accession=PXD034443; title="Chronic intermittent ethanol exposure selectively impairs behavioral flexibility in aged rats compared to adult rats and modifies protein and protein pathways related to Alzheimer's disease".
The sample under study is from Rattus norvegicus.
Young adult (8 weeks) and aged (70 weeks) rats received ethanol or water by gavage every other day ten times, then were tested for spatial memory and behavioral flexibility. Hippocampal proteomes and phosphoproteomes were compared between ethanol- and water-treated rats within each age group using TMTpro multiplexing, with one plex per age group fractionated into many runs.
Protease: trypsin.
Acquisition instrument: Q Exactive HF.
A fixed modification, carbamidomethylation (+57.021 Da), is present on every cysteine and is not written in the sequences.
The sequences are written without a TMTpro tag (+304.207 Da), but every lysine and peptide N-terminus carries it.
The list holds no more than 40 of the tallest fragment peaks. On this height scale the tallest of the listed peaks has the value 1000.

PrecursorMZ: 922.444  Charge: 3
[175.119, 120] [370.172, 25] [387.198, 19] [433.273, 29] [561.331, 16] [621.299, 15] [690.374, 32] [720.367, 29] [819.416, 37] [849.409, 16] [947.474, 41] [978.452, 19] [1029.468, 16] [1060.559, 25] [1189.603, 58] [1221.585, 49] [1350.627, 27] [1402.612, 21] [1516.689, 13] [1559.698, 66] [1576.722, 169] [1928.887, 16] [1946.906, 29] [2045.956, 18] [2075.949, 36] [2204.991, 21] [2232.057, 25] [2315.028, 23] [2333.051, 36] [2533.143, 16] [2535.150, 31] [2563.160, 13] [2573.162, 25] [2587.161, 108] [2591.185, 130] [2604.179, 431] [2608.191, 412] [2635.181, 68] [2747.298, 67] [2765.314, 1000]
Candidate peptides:
- QQEEQLEPEESREEVSFPDR: 99%
PTMs: only the fixed ones | Molecular formula: C110[13C]7H182N30[15N]2O45 | Calculated mass: 2764.3112 Da | Matched intensity: 64% | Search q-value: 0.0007 | Source protein: Secretogranin-1 (Chgb, O35314) | Residues: 480-499 | Measured neutral mass: 2764.310 Da | Specificity: one end was not made by the enzyme | Residues the ladder does not order: P8-E9, S11-R12, P18-D19
Explained peaks: 175.119 is y1+, 370.172 is y3-NH3+, 387.198 is y3+, 433.273 is b1+, 561.331 is b2+, 621.299 is y5+, 690.374 is b3+, 720.367 is y6+, 819.416 is b4+, 849.409 is y7+, 947.474 is b5+, 978.452 is y8+, 1029.468 is y17-H2O++, 1060.559 is b6+, 1189.603 is b7+, 1221.585 is y10+, 1350.627 is y11+, 1559.698 is y13-NH3+, 1576.722 is y13+, 1928.887 is y16-H2O+, 1946.906 is y16+, 2045.956 is b14+, 2075.949 is y17+, 2204.991 is y18+, 2232.057 is b16+, 2315.028 is y19-H2O+, 2333.051 is y19+, 2591.185 is b19+, 2765.314 is precursor+